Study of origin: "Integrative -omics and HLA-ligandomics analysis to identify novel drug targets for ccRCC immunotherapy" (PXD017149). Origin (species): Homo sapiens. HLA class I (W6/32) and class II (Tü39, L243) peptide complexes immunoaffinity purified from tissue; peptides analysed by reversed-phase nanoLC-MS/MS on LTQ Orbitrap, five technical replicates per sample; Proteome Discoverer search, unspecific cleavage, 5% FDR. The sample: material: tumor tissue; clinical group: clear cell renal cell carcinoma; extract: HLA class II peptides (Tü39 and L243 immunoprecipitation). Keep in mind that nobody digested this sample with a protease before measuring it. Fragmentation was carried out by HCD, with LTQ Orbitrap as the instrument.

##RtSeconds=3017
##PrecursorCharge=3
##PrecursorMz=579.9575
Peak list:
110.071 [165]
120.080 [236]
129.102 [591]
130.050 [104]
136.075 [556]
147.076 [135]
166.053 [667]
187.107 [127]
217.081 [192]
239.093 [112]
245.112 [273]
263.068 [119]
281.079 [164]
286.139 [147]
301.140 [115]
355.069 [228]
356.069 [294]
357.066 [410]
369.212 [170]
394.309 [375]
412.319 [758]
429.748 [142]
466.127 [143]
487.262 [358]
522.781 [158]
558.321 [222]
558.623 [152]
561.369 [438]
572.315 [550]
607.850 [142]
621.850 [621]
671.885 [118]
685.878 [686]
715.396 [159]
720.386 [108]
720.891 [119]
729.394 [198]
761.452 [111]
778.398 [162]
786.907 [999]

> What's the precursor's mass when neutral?
The expression (m/z − 1.00728) × 3 evaluates to 1736.851 Da.

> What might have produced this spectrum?
* LIGRRFDDAVVQSDM[Oxidation] (confident)

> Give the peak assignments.
| m/z | ion |
|---|---|
| 120.080 | imm(F) |
| 166.053 | y1 |
| 217.081 | y2-64 |
| 263.068 | y2-18 |
| 281.079 | y2 |
| 286.139 | internal-DAV |
| 429.748 | b7^2 |
| 487.262 | b8^2 |
| 522.781 | b9^2 |
| 558.623 | prec-64^3 |
| 572.315 | b10^2 |
| 621.850 | b11^2 |
| 685.878 | b12^2 |
| 720.386 | b13-18^2 |
| 720.891 | b13-18^2+i |
| 729.394 | b13^2 |
| 778.398 | b14-17^2 |
| 786.907 | b14^2 |